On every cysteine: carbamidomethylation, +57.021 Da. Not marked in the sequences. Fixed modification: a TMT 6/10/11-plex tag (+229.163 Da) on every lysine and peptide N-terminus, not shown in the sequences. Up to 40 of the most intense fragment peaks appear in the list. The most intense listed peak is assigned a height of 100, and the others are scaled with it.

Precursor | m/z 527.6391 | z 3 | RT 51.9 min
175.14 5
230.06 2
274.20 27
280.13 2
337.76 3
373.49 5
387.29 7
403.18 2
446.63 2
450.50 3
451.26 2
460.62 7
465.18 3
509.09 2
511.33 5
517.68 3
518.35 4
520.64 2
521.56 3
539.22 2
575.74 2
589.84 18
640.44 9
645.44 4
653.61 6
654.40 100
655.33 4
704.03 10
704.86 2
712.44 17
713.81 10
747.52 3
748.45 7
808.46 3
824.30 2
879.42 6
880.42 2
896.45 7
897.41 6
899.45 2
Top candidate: KSVFEEEVR, 99%
PTMs: only the fixed ones; Precursor error: -1.3 ppm; Intensity explained: 56%; Bonds covered: 5 of 8; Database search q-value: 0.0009; From protein: Lamin-B2 (LMNB2, Q03252); Protein positions: 223-231; Precursor neutral mass: 1579.895 Da; Residues the ladder does not order: K1-S2, F4-E6
Ions assigned:
175.14 → y1
274.20 → y2
403.18 → y3
808.46 → y6
337.76 → b2^2+
387.29 → b3^2+
589.84 → b6^2+
654.40 → b7^2+
704.03 → b8^2+

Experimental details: Organism of origin: Homo sapiens. Proteolysis: trypsin. MS/MS on Orbitrap Fusion Lumos, fragmentation by CID. Expect fragment mass errors of up to 0.5 m/z.